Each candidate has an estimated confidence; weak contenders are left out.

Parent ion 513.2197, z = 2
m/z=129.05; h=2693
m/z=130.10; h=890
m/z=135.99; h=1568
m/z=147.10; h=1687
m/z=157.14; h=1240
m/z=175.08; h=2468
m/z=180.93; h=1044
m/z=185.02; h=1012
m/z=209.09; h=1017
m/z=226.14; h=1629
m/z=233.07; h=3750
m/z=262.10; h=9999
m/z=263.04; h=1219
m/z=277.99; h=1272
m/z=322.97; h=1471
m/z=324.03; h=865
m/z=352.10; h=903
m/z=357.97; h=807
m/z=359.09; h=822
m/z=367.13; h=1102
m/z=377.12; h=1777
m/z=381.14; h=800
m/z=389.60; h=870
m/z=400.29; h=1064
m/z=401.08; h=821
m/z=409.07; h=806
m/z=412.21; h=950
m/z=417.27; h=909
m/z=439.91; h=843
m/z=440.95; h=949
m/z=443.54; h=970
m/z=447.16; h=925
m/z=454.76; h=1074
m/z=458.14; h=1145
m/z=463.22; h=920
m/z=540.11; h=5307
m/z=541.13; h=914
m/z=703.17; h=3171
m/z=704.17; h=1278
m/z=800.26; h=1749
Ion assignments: 262.10 y2, 540.11 y4, 703.17 y5, 175.08 y1, 377.12 y3, 800.26 y6, 226.14 b2, 135.99 immonium Y, 322.97 b3, 704.17 y5 iso1, 157.14 y1-H2O, 458.14 a4 or y7++, 541.13 y4 iso1, 352.10 y5++, 359.09 y3-H2O
Peptide matches:
1) (-18.01)-ENPYYDSR, 0.99
Precursor error: -0.2 ppm; Intensity explained: 55%; Cleavages seen: 6 of 7; From protein: Clathrin heavy chain 1 (Cltc, P11442); Protein positions: 896-903; Protein's organism: Rattus norvegicus; Order not fixed by the main ion series: E1-N2

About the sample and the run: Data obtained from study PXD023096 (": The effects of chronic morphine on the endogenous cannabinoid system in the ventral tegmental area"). The analysed material came from Rattus norvegicus. Experimental condition: strain: Sprague Dawley; material: ventral tegmental area tissue; extract: RIPA lysate, SDS-PAGE in-gel trypsin digest. The instrument in this experiment was Orbitrap Fusion Lumos. Fragment m/z values are accurate only to about 0.5.